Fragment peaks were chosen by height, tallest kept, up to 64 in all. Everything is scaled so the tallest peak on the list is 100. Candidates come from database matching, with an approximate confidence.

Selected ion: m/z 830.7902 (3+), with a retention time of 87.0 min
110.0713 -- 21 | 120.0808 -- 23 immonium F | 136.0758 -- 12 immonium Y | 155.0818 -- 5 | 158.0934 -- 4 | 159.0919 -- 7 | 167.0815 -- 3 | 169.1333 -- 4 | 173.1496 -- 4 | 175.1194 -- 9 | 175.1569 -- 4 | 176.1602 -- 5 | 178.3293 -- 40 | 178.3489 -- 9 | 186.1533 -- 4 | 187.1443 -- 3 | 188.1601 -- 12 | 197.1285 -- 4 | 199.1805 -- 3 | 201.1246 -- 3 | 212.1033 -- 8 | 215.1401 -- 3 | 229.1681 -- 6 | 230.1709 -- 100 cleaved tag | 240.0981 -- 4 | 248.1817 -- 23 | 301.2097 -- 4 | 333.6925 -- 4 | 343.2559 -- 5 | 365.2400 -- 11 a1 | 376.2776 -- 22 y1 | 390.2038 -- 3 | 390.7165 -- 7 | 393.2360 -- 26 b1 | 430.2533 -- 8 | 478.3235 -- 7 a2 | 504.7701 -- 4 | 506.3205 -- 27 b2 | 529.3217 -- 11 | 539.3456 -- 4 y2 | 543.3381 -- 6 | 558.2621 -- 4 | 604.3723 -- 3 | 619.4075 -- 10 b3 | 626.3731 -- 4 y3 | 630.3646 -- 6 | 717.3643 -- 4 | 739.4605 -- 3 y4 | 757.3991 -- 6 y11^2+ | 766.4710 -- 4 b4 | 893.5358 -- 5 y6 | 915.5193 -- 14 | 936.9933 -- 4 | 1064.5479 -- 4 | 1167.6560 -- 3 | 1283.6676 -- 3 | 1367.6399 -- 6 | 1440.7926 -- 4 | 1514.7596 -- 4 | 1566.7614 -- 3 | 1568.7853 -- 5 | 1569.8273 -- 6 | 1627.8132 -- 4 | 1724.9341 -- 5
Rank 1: (tmt)-YLIFPNPVC(cam)LEPGISYK(tmt) + a sodium ion in place of a proton (+21.982 Da) (site open)
Confidence in the match: strong
From protein: Laminin subunit beta-2 (LAMB2, P55268) | Precursor neutral mass: 2489.349 Da

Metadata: The material is from Homo sapiens. Conditions of this sample: material: lower extremity artery. Proteolytic enzyme: trypsin. These are HCD spectra acquired on TripleTOF 5600.